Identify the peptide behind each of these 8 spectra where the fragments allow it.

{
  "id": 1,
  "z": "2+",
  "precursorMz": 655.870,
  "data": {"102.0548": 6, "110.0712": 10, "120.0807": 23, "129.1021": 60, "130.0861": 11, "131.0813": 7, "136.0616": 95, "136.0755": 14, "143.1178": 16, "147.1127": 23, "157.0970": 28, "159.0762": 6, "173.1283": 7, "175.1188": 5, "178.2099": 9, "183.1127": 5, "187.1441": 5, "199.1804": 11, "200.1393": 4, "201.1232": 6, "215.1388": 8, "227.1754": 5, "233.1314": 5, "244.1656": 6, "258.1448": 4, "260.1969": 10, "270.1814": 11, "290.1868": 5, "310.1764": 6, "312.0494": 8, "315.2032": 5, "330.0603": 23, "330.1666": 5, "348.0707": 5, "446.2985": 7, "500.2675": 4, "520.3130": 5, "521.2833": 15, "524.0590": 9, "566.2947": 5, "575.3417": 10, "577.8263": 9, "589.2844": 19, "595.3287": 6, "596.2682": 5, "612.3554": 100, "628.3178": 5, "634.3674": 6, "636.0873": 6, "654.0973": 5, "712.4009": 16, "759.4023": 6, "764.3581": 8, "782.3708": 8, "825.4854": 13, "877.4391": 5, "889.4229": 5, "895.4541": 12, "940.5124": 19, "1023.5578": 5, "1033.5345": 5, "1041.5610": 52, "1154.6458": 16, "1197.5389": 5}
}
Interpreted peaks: y1-H2O+ (129.1021); y9+ (1041.5610); y1+ (147.1127); y8+ (940.5124); y10+ (1154.6458); y6+ (712.4009); y9++ (521.2833); y7+ (825.4854); y1-NH3+ (130.0861); y5+ (575.3417); imm. H (110.0712); y2+ (260.1969); y10++ (577.8263); y4+ (446.2985); imm. E (102.0548); internal-ITD (330.1666); y9-H2O+ (1023.5578)
Candidate: [Acetyl]-IITDLHESVLK isolated at M+1
Confidence in the match: 0.90
Also possible: none found
PTMs: acetylation on the N-terminus
Elemental formula: C59H100N14O19
Calculated monoisotopic mass: 1308.7289 Da
Observed mass: 1309.725 Da (M+1 peak)

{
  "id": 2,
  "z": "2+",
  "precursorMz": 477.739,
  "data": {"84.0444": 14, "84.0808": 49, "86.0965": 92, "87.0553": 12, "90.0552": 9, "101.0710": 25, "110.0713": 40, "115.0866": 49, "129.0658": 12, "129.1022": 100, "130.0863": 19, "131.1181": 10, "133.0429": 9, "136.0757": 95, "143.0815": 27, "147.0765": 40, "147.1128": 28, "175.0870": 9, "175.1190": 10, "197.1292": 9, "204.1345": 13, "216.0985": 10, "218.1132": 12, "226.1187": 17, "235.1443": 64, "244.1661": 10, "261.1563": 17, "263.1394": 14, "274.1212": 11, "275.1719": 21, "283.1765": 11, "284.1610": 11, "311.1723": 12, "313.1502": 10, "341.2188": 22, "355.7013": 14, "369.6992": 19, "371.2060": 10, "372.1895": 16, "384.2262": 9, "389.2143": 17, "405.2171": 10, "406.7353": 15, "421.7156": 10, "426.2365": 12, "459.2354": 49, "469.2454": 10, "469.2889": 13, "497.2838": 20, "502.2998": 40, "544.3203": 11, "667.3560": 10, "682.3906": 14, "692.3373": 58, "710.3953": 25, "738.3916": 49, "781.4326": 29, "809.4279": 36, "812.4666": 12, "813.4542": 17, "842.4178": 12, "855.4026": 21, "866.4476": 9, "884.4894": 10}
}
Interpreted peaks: y1-H2O+ (129.1022); imm. Y (136.0757); a2+ (235.1443); y6+ (692.3373); y4-H2O+ (459.2354); imm. K-NH3 (84.0808); y1+ (147.1128); imm. Q (101.0710); y3+ (275.1719); y7+ (855.4026); y1-NH3+ (130.0863); imm. Q-NH3 (84.0444); b2+ (263.1394); y2+ (204.1345)
Candidate: VYSQW[Oxidation]AGK
Confidence in the match: 0.99
Also possible: none found
PTMs: oxidation on W5
Elemental formula: C44H63N11O13
Calculated monoisotopic mass: 953.4607 Da
Observed mass: 953.463 Da

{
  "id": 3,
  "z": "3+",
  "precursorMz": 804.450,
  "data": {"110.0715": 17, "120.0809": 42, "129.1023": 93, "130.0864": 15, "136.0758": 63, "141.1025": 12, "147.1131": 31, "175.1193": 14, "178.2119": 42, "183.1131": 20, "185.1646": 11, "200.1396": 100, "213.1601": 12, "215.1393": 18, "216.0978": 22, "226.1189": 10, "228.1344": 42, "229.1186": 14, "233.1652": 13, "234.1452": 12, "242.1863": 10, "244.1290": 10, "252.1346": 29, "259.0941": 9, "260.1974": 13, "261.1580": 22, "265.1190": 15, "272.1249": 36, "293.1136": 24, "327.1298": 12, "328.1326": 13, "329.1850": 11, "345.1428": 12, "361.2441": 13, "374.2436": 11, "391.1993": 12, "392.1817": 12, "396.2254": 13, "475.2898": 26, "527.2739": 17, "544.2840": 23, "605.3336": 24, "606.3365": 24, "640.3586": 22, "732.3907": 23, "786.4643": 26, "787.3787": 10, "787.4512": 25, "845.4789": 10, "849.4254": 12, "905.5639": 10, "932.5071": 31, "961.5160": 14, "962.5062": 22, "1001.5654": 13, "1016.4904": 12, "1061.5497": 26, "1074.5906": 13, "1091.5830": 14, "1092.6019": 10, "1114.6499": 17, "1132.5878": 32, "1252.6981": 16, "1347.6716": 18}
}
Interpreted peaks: a2+ (200.1396); y1-H2O+ (129.1023); imm. Y (136.0758); b2+ (228.1344); b8+ (932.5071); y1+ (147.1131); y4+ (475.2898); b6+ (732.3907); y2+ (261.1580); imm. H (110.0715); y10+ (1114.6499); y1-NH3+ (130.0864); y9+ (1001.5654); internal-YEV (392.1817); b3+ (391.1993); y3+ (374.2436); internal-TIN (329.1850); b7+ (845.4789); y2-NH3+ (244.1290)
Candidate: NIYEVLISNLHIDNALITINK isolated at M+1
Confidence in the match: 0.60
Also possible: NIYEVLISN[Deamidated]LHIDNALITINK 0.30
Observed mass: 2410.328 Da (M+1 peak)

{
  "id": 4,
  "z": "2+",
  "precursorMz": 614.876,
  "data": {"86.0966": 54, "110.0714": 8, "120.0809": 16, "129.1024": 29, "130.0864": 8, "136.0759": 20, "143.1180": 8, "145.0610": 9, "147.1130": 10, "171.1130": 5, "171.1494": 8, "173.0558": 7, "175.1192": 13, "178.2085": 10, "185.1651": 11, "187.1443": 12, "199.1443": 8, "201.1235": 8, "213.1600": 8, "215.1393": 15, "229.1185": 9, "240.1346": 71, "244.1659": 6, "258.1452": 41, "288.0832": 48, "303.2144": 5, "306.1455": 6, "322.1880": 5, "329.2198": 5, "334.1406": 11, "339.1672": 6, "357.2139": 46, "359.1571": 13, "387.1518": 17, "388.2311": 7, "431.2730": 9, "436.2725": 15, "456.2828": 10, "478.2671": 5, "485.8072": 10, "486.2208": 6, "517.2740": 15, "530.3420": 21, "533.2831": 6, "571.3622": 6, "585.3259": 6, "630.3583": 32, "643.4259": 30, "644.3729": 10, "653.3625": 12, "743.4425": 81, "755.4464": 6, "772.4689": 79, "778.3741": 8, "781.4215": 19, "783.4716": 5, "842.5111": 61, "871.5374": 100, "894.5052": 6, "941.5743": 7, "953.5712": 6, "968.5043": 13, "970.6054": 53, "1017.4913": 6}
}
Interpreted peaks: y7+ (871.5374); y6+ (772.4689); imm. L/I (86.0966); y8+ (970.6054); y5+ (643.4259); y1-H2O+ (129.1024); y4+ (530.3420); y7++ (436.2725); y8++ (485.8072); y1+ (147.1130); y3+ (431.2730); y1-NH3+ (130.0864); y6-NH3+ (755.4464); y8-NH3+ (953.5712); y2+ (303.2144)
Candidate: [Acetyl]-TIVVEIVQRK isolated at M+2
Confidence in the match: 0.90
Also possible: none found
PTMs: acetylation on the N-terminus
Elemental formula: C55H99N15O16
Calculated monoisotopic mass: 1225.7394 Da
Observed mass: 1227.737 Da (M+2 peak)

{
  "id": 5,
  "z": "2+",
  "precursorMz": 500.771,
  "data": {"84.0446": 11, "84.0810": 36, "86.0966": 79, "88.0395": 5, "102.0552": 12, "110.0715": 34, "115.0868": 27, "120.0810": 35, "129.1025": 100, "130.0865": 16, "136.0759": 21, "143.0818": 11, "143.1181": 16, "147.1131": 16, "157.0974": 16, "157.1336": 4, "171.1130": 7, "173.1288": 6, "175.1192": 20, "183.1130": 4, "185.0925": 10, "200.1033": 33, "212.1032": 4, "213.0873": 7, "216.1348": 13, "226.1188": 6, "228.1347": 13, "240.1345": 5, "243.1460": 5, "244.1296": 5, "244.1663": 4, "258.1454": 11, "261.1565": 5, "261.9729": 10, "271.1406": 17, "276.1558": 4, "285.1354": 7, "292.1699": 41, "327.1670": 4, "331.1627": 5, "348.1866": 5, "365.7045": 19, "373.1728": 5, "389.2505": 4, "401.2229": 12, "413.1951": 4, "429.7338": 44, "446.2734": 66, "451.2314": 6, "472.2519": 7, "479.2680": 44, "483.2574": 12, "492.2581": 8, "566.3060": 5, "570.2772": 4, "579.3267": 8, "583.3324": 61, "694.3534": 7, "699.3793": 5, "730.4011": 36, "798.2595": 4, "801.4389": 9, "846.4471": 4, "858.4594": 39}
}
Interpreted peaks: imm. L/I (86.0966); y4+ (446.2734); y5+ (583.3324); y8++ (429.7338); y5++ (292.1699); y8+ (858.4594); y6+ (730.4011); imm. F (120.0810); imm. H (110.0715); y1+ (175.1192); y6++ (365.7045); y7++ (401.2229); y7+ (801.4389); internal-FH (285.1354); a2+ (171.1130); y5-NH3+ (566.3060); y3+ (389.2505); internal-GAFH (413.1951)
Candidate: [Acetyl]-VGAFHGLTR isolated at M+1
Confidence in the match: 0.90
Also possible: none found
PTMs: acetylation on the N-terminus
Elemental formula: C45H70N14O12
Calculated monoisotopic mass: 998.5298 Da
Observed mass: 999.527 Da (M+1 peak)

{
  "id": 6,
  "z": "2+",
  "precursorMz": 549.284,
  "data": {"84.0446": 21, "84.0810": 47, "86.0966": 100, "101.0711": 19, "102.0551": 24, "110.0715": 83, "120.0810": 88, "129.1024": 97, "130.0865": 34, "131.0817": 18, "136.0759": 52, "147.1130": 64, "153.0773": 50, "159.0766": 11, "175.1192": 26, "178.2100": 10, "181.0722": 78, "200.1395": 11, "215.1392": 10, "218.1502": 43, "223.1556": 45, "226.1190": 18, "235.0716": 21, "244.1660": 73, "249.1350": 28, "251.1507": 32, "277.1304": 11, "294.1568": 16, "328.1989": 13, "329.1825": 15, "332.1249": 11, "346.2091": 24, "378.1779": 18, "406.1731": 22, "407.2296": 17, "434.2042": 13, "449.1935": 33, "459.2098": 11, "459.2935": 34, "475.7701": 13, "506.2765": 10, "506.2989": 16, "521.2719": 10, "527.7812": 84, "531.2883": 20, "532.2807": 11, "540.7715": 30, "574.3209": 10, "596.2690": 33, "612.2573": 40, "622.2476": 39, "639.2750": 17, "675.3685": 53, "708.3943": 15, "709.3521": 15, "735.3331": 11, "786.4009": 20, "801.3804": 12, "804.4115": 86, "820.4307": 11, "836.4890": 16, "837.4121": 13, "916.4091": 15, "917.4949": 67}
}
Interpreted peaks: imm. L/I (86.0966); y1-H2O+ (129.1024); y7+ (804.4115); imm. H (110.0715); y8+ (917.4949); y1+ (147.1130); y6+ (675.3685); imm. K-NH3 (84.0810); y2+ (218.1502); y1-NH3+ (130.0865); y4+ (459.2935); imm. E (102.0551); y3+ (346.2091); imm. E-H2O (84.0446); y7-H2O+ (786.4009); imm. Q (101.0711); y3-NH3+ (329.1825); y3-H2O+ (328.1989); internal-IETD (459.2098); y2-H2O+ (200.1395); y5+ (574.3209)
Candidate: [Acetyl]-HIETDIQAK isolated at M+1
Confidence in the match: 0.99
Also possible: none found
PTMs: acetylation on the N-terminus
Elemental formula: C47H77N13O17
Calculated monoisotopic mass: 1095.5560 Da
Observed mass: 1096.553 Da (M+1 peak)

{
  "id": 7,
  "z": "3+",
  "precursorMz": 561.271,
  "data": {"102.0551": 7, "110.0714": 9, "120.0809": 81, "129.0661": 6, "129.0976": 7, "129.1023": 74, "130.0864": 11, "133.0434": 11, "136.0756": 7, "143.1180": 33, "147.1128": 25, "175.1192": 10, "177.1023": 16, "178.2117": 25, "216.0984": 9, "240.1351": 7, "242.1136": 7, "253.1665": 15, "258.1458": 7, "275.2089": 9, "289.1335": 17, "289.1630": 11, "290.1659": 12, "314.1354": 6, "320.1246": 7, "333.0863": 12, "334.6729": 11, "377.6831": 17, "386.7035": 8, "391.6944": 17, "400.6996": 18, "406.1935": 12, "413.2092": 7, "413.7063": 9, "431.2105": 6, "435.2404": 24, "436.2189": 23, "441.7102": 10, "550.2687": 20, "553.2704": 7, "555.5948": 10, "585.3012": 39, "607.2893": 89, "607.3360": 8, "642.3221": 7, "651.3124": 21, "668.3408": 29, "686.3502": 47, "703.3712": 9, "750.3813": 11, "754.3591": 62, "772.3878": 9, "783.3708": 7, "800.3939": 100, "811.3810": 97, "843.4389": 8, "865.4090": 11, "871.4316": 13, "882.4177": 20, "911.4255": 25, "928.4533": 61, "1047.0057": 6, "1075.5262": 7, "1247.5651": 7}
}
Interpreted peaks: no ion series assigned
Candidate: none found
Observed mass: 1680.791 Da

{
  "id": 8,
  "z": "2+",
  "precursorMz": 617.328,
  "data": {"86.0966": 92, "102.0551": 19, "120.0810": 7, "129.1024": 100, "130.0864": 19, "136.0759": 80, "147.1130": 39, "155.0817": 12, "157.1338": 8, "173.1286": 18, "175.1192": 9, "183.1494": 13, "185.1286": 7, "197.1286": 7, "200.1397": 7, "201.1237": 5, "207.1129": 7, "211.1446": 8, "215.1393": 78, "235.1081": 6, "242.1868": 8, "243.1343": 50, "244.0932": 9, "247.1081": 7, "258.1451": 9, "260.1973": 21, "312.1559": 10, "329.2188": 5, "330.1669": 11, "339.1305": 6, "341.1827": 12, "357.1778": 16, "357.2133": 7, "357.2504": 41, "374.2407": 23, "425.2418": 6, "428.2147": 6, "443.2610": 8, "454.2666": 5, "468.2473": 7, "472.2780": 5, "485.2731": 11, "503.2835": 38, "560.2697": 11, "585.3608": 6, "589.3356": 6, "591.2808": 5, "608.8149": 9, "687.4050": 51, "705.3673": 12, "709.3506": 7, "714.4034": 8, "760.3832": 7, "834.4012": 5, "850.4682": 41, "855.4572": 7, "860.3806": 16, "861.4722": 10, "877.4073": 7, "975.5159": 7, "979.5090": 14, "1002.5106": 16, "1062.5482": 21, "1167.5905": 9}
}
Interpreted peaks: no ion series assigned
Candidate: unassigned
Observed mass: 1232.641 Da

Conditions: The biological material was derived from Borreliella burgdorferi.